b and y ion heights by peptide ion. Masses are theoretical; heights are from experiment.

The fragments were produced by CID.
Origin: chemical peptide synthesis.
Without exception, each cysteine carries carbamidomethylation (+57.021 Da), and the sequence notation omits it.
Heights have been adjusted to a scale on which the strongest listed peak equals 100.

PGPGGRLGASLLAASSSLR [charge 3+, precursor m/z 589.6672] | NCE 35
```
538.814|100.00% [b12²⁺]
574.333|74.02% [b13²⁺]
691.373|68.02% [y7]
620.336|54.98% [y6]
806.960|43.99% [y17²⁺]
549.299|37.01% [y5]
609.851|30.00% [b14²⁺]
835.471|29.00% [y18²⁺]
482.272|27.00% [b11²⁺]
692.384|24.00% [b8]
804.457|18.99% [y8]
462.267|17.00% [y4]
653.367|15.00% [b15²⁺]
425.730|10.00% [b10²⁺]
963.537|8.00% [b11]
375.235|7.00% [y3]
758.434|6.00% [y16²⁺]
763.421|6.00% [b9]
382.214|5.00% [b9²⁺]
459.274|5.00% [y9²⁺]
402.732|4.00% [y8²⁺]
522.278|4.00% [b6]
696.883|4.00% [b16²⁺]
796.941|4.00% [b18²⁺]
566.820|3.00% [y12²⁺]
635.362|3.00% [b7]
850.453|3.00% [b10]
288.203|2.00% [y2]
729.923|2.00% [y15²⁺]
740.399|2.00% [b17²⁺]
1076.621|2.00% [b12]
346.696|1.00% [b8²⁺]
917.541|1.00% [y9]
```

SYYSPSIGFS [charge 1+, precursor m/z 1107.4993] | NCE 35
```
607.309|100.00% [y6]
1002.457|64.99% [b9]
798.367|40.99% [b7]
694.341|36.01% [y7]
857.404|18.01% [y8]
855.388|15.00% [b8]
501.198|7.00% [b4]
685.283|7.00% [b6]
598.251|4.00% [b5]
423.224|3.00% [y4]
414.166|2.00% [b3]
510.256|1.00% [y5]
```

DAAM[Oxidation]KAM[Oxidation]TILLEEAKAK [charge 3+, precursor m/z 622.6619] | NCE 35
```
860.436|100.00% [b16²⁺]
788.451|67.98% [y7]
901.535|67.98% [y8]
675.367|59.98% [y6]
604.276|55.98% [b6]
840.457|39.99% [y15²⁺]
546.325|35.99% [y5]
451.271|27.99% [y8²⁺]
539.767|27.99% [b10²⁺]
852.359|23.99% [b8]
394.729|19.99% [y7²⁺]
417.282|19.99% [y4]
596.309|19.99% [b11²⁺]
804.939|19.99% [y14²⁺]
483.225|15.99% [b9²⁺]
558.337|15.99% [y10²⁺]
731.421|15.99% [y13²⁺]
965.443|15.99% [b9]
667.373|12.00% [y12²⁺]
725.352|12.00% [b13²⁺]
751.311|12.00% [b7]
376.159|8.00% [b7²⁺]
405.144|8.00% [b4]
426.683|8.00% [b8²⁺]
507.813|8.00% [y9²⁺]
631.855|8.00% [y11²⁺]
760.870|8.00% [b14²⁺]
824.918|8.00% [b15²⁺]
1014.619|8.00% [y9]
1078.527|8.00% [b10]
218.150|4.00% [y2]
258.108|4.00% [b3]
533.239|4.00% [b5]
660.831|4.00% [b12²⁺]
875.976|4.00% [y16²⁺]
```

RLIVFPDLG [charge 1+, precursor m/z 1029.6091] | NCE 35
```
841.493|100.00% [b7]
629.413|4.00% [b5]
954.577|4.00% [b8]
482.345|2.00% [b4]
726.466|2.00% [b6]
```

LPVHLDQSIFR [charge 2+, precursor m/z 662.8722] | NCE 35
```
508.270|100.00% [y8²⁺]
606.330|79.98% [y10²⁺]
878.473|54.00% [y7]
765.389|49.00% [y6]
1015.532|43.99% [y8]
557.804|28.00% [y9²⁺]
650.362|28.00% [y5]
447.271|16.00% [b4]
560.355|15.00% [b5]
675.382|14.00% [b6]
1114.600|14.00% [y9]
522.303|7.00% [y4]
1003.557|5.00% [b9]
322.187|4.00% [y2]
1150.625|4.00% [b10]
310.213|3.00% [b3]
803.441|3.00% [b7]
211.144|2.00% [b2]
435.271|2.00% [y3]
890.473|2.00% [b8]
1211.653|2.00% [y10]
```

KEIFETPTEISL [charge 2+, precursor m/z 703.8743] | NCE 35
```
638.327|100.00% [b11²⁺]
1188.615|62.01% [b10]
594.811|50.00% [b10²⁺]
647.340|50.00% [b5]
748.388|49.00% [b6]
659.361|48.00% [y6]
760.409|40.99% [y7]
1075.531|37.99% [b9]
538.269|17.00% [b9²⁺]
219.134|15.00% [y2]
518.297|10.00% [b4]
371.229|8.00% [b3]
1036.520|8.00% [y9]
332.218|6.00% [y3]
889.451|6.00% [y8]
946.488|5.00% [b8]
258.145|2.00% [b2]
1275.647|2.00% [b11]
461.261|1.00% [y4]
1149.604|1.00% [y10]
```

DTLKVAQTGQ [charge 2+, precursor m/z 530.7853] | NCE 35
```
756.425|100.00% [b7]
628.366|72.02% [b6]
433.204|54.98% [y4]
305.146|52.98% [y3]
603.310|43.99% [y6]
914.494|37.99% [b9]
857.473|33.01% [b8]
504.241|30.00% [y5]
557.329|26.00% [b5]
731.405|26.00% [y7]
458.261|21.00% [b4]
844.489|15.00% [y8]
204.098|13.00% [y2]
422.748|9.00% [y8²⁺]
330.166|7.00% [b3]
217.082|6.00% [b2]
457.751|4.00% [b9²⁺]
473.272|2.00% [y9²⁺]
```

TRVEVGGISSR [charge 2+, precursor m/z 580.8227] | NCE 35
```
675.378|100.00% [y7]
903.489|100.00% [y9]
486.267|71.44% [b4]
804.421|46.95% [y8]
576.310|44.90% [y6]
812.462|42.85% [b8]
986.527|24.49% [b10]
258.156|20.41% [b2]
699.378|20.41% [b7]
899.495|20.41% [b9]
519.289|14.28% [y5]
175.119|12.24% [y1]
349.183|12.24% [y3]
530.299|12.24% [y10²⁺]
642.357|10.21% [b6]
357.224|6.12% [b3]
262.151|4.08% [y2]
452.248|4.08% [y9²⁺]
462.267|4.08% [y4]
585.336|4.08% [b5]
406.735|2.04% [b8²⁺]
450.251|2.04% [b9²⁺]
```

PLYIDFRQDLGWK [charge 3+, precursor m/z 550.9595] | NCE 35
```
720.867|100.00% [y11²⁺]
525.280|96.00% [y8²⁺]
602.318|38.99% [b5]
777.409|24.00% [y12²⁺]
503.298|12.00% [y4]
639.336|10.00% [y10²⁺]
574.790|7.00% [b9²⁺]
211.144|6.00% [b2]
374.207|5.00% [b3]
582.793|4.00% [y9²⁺]
487.292|2.00% [b4]
```

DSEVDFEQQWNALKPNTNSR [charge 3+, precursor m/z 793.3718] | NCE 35
```
974.469|100.00% [y16²⁺]
1024.003|36.01% [y17²⁺]
916.956|33.01% [y15²⁺]
843.421|31.01% [y14²⁺]
778.900|22.00% [y13²⁺]
688.337|20.00% [y6]
650.841|12.00% [y11²⁺]
408.720|10.00% [y7²⁺]
714.871|7.00% [y12²⁺]
1088.525|7.00% [y18²⁺]
332.109|6.00% [b3]
557.802|6.00% [y10²⁺]
431.177|5.00% [b4]
693.273|5.00% [b6]
500.780|4.00% [y9²⁺]
822.315|4.00% [b7]
546.204|3.00% [b5]
845.889|3.00% [b14²⁺]
1562.676|3.00% [b13]
950.374|2.00% [b8]
1078.432|2.00% [b9]
1264.512|2.00% [b10]
344.672|1.00% [y6²⁺]
465.262|1.00% [y8²⁺]
951.437|1.00% [b16²⁺]
```

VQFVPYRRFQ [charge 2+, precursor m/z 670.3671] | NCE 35
```
606.347|100.00% [y4]
523.798|52.98% [b8²⁺]
375.203|41.99% [b3]
228.134|26.00% [b2]
597.333|23.00% [b9²⁺]
556.804|14.00% [y8²⁺]
866.463|10.00% [y6]
474.271|8.00% [b4]
450.246|7.00% [y3]
483.269|7.00% [y7²⁺]
433.735|5.00% [y6²⁺]
620.833|5.00% [y9²⁺]
890.488|4.00% [b7]
1112.600|3.00% [y8]
294.145|2.00% [y2]
1046.589|2.00% [b8]
1193.658|2.00% [b9]
571.324|1.00% [b5]
769.410|1.00% [y5]
965.532|1.00% [y7]
```

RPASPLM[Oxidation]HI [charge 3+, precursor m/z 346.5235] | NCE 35
```
313.670|100.00% [y5²⁺]
412.230|38.99% [b4]
416.196|20.00% [y3]
254.161|18.99% [b2]
325.198|18.01% [b3]
392.705|18.01% [y7²⁺]
255.145|14.00% [b5²⁺]
626.333|9.00% [y5]
311.687|8.00% [b6²⁺]
529.280|6.00% [y4]
269.161|5.00% [y2]
357.186|5.00% [y6²⁺]
453.734|5.00% [b8²⁺]
206.619|4.00% [b4²⁺]
132.102|2.00% [y1]
385.205|2.00% [b7²⁺]
```

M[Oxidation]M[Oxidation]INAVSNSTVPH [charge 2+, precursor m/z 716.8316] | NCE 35
```
779.343|100.00% [b7]
741.353|34.40% [y7]
1025.501|22.58% [y10]
253.130|21.51% [y2]
692.311|21.51% [b6]
593.242|20.43% [b5]
1180.534|20.43% [b11]
840.421|16.13% [y8]
522.205|13.98% [b4]
654.321|12.90% [y6]
1138.585|12.90% [y11]
540.278|11.83% [y5]
911.458|8.60% [y9]
295.078|7.53% [b2]
408.162|7.53% [b3]
453.246|7.53% [y4]
569.796|5.38% [y11²⁺]
1081.465|5.38% [b10]
352.198|4.30% [y3]
893.386|4.30% [b8]
456.233|2.15% [y9²⁺]
513.254|2.15% [y10²⁺]
643.314|2.15% [y12²⁺]
980.418|2.15% [b9]
1277.586|2.15% [b12]
```

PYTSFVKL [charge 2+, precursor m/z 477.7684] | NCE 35
```
694.413|100.00% [y6]
695.340|73.00% [b6]
412.221|58.01% [b7²⁺]
261.123|37.99% [b2]
593.366|18.99% [y5]
857.477|18.99% [y7]
260.197|18.01% [y2]
362.171|16.00% [b3]
823.435|14.00% [b7]
596.271|12.00% [b5]
449.203|9.00% [b4]
359.265|8.00% [y3]
506.334|6.00% [y4]
429.242|2.00% [y7²⁺]
```